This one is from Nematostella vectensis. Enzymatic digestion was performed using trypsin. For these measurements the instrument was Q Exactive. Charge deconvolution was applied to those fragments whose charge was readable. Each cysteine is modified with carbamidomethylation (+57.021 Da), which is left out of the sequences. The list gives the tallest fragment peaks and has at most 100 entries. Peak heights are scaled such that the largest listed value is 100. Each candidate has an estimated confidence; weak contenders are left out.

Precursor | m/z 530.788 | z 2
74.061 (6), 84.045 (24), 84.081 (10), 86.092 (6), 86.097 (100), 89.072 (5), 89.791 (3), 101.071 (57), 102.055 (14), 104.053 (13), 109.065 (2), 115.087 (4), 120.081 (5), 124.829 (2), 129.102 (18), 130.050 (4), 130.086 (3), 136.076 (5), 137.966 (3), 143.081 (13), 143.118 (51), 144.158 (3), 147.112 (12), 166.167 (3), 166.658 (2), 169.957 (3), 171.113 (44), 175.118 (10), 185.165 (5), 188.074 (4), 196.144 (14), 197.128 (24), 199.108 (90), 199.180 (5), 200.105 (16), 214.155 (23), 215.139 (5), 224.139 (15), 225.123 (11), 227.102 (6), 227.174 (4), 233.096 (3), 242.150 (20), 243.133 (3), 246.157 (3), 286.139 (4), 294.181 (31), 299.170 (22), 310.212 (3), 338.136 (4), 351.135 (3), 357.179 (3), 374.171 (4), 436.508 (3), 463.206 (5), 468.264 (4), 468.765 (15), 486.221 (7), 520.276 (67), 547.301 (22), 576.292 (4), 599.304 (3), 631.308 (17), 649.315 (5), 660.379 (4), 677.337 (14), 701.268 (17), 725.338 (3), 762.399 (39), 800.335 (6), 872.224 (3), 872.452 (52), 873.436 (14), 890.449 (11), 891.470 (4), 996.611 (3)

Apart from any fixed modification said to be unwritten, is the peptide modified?
Negative.

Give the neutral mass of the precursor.
A neutral mass of 1059.561 Da follows from (m/z − 1.00728) × 2.

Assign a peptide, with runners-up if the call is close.
1) VAQLEPEFK (near certain, 99%)

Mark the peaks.
imm. L/I (86.097) | EP-CO internal (199.108) | y4 (520.276) | imm. Q (101.071) | y7-H2O (872.452) | a2 (143.118) | b2 (171.113) | y6 (762.399) | y2 (294.181) | imm. E-H2O (84.045) | QL-CO internal (214.155) | b3 (299.170) | QL internal (242.150) | y1-H2O (129.102) | y5-H2O (631.308) | imm. E (102.055) | y7-NH3 (873.436) | y1 (147.112) | y7 (890.449) | LE-H2O internal (225.123) | imm. K-NH3 (84.081) | EP internal (227.102) | LE-CO internal (215.139) | y5 (649.315) | imm. F (120.081) | PEF internal (374.171) | LE internal (243.133) | y1-NH3 (130.086)

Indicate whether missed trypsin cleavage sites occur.
No missed sites.